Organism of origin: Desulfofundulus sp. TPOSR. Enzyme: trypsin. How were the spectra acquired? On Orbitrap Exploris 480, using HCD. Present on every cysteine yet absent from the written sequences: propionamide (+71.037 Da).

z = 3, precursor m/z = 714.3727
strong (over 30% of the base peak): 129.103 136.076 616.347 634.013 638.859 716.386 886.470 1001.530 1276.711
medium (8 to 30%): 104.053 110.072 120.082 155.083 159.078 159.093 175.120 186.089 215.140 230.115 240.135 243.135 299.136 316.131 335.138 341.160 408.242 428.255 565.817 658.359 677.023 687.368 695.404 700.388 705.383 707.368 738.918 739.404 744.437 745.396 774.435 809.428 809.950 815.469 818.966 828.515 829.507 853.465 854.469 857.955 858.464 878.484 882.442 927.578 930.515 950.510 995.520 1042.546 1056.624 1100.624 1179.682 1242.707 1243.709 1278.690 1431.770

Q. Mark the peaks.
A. 175.12 = y1; 616.35 = y6; 745.40 = y7; 882.44 = y8; 1276.71 = y12; 638.86 = y12^2; 695.40 = y13^2; 738.92 = y14^2; 774.44 = y15^2; 809.95 = y16^2; 853.47 = y17^2; 335.14 = b3; 230.12 = int. SAA; 110.07 = immonium H; 136.08 = immonium Y

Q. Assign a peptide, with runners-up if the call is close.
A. {"YGNTSAASIPLALHEALEAGR": "99%"}

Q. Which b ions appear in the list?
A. b3.